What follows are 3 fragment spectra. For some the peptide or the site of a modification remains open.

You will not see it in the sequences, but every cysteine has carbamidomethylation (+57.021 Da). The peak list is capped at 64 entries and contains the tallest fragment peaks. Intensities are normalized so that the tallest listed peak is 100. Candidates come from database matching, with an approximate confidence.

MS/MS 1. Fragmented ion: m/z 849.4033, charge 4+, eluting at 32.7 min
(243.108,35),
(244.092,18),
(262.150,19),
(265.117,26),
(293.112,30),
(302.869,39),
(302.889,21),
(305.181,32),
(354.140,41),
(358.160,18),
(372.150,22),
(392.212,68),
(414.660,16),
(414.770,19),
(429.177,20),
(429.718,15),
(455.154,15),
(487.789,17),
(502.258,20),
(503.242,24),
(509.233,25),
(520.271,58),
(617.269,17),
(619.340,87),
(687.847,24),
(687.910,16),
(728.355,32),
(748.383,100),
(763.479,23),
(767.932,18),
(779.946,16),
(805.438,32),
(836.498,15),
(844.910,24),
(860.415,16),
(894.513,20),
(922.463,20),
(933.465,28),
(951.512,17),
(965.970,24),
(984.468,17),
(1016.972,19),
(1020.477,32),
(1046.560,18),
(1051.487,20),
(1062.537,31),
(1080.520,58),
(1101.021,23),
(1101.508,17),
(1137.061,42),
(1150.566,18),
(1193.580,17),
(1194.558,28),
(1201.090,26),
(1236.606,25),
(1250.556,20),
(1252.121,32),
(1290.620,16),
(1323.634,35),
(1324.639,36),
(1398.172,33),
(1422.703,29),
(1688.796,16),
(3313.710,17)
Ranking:
1. KDIENQYETQ(+0.98)ITQIEHEVSSSGQEVQSSAK isolated at M+1	0.65
2. KDIENQYETQ(+0.98)ITQ(+0.98)IEHEVSSSGQEVQSSAK	0.15
3. something else	0.20
The 1 Da shift has two readings: isotope or deamidation.
Source protein: Keratin, type I cytoskeletal 9 (KRT9, P35527)
Precursor neutral mass: 3393.584 Da (M+1 peak)
Annotation (first sequence): [(748.383, "y7+"), (619.340, "y6+"), (392.212, "y4+"), (520.271, "y5+"), (1137.061, "y21++"), (354.140, "ENQ-H2O internal"), (1324.639, "y24-H2O++"), (243.108, "NQ internal"), (728.355, "b6+"), (305.181, "y3+"), (1020.477, "b8+"), (293.112, "YE internal"), (933.465, "y9+"), (1194.558, "y12+"), (265.117, "YE-CO internal"), (509.233, "IEHE internal"), (503.242, "y5-NH3+"), (844.910, "precursor-NH3++++"), (372.150, "ENQ internal"), (1250.556, "b10+"), (502.258, "y5-H2O+"), (358.160, "DIE internal"), (244.092, "EN internal"), (617.269, "b10-NH3++"), (1688.796, "y16+"), (429.718, "y8-H2O++")]

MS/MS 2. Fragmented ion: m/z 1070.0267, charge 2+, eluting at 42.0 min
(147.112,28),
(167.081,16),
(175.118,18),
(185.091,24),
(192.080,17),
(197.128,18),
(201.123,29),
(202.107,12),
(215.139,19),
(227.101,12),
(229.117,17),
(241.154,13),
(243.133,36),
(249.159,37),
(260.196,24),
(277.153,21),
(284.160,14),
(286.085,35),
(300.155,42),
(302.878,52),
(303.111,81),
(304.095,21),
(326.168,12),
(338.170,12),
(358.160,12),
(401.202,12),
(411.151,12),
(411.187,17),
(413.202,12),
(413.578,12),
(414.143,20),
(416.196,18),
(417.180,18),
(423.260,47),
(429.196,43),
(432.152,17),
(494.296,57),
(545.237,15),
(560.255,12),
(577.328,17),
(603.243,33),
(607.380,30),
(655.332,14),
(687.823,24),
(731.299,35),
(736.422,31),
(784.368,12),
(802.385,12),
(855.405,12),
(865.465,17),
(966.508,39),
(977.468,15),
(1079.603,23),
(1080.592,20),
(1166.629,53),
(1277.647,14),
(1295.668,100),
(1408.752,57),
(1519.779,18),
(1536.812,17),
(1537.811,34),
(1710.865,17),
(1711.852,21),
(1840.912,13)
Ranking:
1. ADLEM(+15.99)QIENLTEELAYLK	0.75
2. something else	0.25
Precursor neutral mass: 2138.039 Da
Annotation: [(494.296, "y4+"), (423.260, "y3+"), (429.196, "b4+"), (300.155, "b3+"), (966.508, "y8+"), (736.422, "y6+"), (607.380, "y5+"), (147.112, "y1+"), (260.196, "y2+"), (1079.603, "y9+"), (1710.865, "y14+"), (865.465, "y7+"), (411.187, "b4-H2O+"), (401.202, "a4+"), (358.160, "DLE internal")]

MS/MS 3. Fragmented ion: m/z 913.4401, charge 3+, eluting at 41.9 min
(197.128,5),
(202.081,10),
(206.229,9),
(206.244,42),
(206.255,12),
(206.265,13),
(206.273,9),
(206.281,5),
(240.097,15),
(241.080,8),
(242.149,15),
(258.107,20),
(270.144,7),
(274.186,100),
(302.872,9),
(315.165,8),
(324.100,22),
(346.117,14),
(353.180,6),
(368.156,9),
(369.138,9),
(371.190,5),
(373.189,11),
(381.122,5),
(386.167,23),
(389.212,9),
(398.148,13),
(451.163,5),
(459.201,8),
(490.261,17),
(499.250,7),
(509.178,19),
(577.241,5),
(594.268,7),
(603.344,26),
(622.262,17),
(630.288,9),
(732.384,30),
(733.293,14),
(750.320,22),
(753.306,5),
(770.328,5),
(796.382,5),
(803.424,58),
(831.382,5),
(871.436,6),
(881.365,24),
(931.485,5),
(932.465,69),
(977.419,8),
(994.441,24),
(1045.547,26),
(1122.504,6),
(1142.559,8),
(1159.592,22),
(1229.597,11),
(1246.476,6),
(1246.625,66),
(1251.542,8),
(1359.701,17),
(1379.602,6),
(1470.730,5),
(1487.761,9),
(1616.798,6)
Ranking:
1. YCGQLQMIQEQISNLEAQ(+0.98)ITDVR	0.99
Elemental formula: C115H188N32O41S2
Calculated mass: 2737.3051 Da
Precursor error: -2.4 ppm
Bonds covered: 20 of 22
Source protein: Keratin, type I cytoskeletal 9 (KRT9, P35527)
Precursor neutral mass: 2737.298 Da
Annotation: [(274.186, "y2+"), (932.465, "y8+"), (1246.625, "y11+"), (803.424, "y7+"), (732.384, "y6+"), (1045.547, "y9+"), (603.344, "y5+"), (994.441, "b8+"), (881.365, "b7+"), (386.167, "QEQ internal"), (750.320, "b6+"), (1159.592, "y10+"), (324.100, "b2+"), (258.107, "QE internal"), (509.178, "b4+"), (490.261, "y4+"), (622.262, "b5+"), (1359.701, "y12+"), (242.149, "QL internal"), (240.097, "QE-H2O internal"), (346.117, "CGQ internal"), (733.293, "b6-NH3+"), (373.189, "LQM internal"), (1229.597, "y11-NH3+"), (202.081, "SN internal"), (389.212, "y3+"), (368.156, "QEQ-H2O internal"), (1487.761, "y13+"), (977.419, "b8-NH3+"), (1251.542, "b10+"), (1142.559, "y10-NH3+"), (459.201, "CGQL internal"), (315.165, "ISN internal"), (499.250, "IQEQ internal"), (594.268, "a5+"), (353.180, "IQE-H2O internal"), (1616.798, "y14+"), (1379.602, "b11+"), (1122.504, "b9+"), (1470.730, "y13-NH3+"), (381.122, "b3+"), (371.190, "IQE internal")]

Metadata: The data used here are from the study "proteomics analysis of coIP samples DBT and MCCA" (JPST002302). The analysed material came from Mus musculus. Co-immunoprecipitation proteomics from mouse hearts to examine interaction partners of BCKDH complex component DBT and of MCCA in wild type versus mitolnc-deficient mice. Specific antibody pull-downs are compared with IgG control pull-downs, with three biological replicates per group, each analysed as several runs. Digestion was done with trypsin. Acquisition details: instrument Q Exactive, fragmentation HCD.